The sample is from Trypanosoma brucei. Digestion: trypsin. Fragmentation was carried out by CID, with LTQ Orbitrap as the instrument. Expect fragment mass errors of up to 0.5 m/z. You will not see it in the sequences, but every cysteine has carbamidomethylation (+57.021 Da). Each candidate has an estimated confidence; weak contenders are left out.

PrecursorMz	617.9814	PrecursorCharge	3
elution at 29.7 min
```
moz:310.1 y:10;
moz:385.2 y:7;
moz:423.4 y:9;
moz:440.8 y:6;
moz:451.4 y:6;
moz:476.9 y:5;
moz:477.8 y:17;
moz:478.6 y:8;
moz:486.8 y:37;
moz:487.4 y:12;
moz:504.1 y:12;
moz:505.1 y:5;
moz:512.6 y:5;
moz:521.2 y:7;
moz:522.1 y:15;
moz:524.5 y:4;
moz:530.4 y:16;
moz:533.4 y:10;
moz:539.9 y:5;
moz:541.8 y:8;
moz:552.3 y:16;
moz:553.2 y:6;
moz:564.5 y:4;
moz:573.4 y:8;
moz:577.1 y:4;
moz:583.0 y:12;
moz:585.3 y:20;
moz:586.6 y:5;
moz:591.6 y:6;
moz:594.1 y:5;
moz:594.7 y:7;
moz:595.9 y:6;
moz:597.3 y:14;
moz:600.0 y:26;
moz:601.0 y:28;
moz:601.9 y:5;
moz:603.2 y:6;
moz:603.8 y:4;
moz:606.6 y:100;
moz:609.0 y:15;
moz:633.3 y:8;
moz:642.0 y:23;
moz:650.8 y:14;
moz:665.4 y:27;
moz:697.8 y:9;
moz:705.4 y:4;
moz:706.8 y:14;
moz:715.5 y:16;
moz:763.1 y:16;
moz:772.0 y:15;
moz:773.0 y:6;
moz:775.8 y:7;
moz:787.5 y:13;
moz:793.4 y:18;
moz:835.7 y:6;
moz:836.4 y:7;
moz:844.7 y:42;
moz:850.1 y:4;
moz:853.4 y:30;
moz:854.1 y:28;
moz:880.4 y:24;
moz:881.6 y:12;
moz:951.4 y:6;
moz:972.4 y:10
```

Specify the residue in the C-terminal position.
Lysine [K].

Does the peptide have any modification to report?
Negative.

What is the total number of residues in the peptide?
The peptide has 16 residues.

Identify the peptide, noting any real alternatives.
HNYTLGTNASQLELYK
Probability: 99%
Runners-up: n/a

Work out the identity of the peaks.
m/z 310.1: y2
m/z 423.4: y3
m/z 552.3: y4
m/z 665.4: y5
m/z 793.4: y6
m/z 880.4: y7
m/z 440.8: y7 2+
m/z 951.4: y8
m/z 533.4: y9 2+
m/z 451.4: b8 2+
m/z 972.4: b9
m/z 486.8: b9 2+
m/z 530.4: b10 2+
m/z 650.8: b12 2+
m/z 715.5: b13 2+
m/z 772.0: b14 2+
m/z 853.4: b15 2+
m/z 477.8: b9-H2O 2+
m/z 585.3: b11-H2O 2+
m/z 642.0: b12-H2O 2+
m/z 844.7: b15-H2O 2+
m/z 553.2: y4 iso1
m/z 881.6: y7 iso1

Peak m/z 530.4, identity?
Identity of m/z 530.4: b10 2+ - the first 10 residues (HNYTLGTNAS), charge 2+.

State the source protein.
Adenylosuccinate synthetase (Tb11.02.1120, Q386E7), residues 12 to 27.

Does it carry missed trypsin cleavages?
There are none.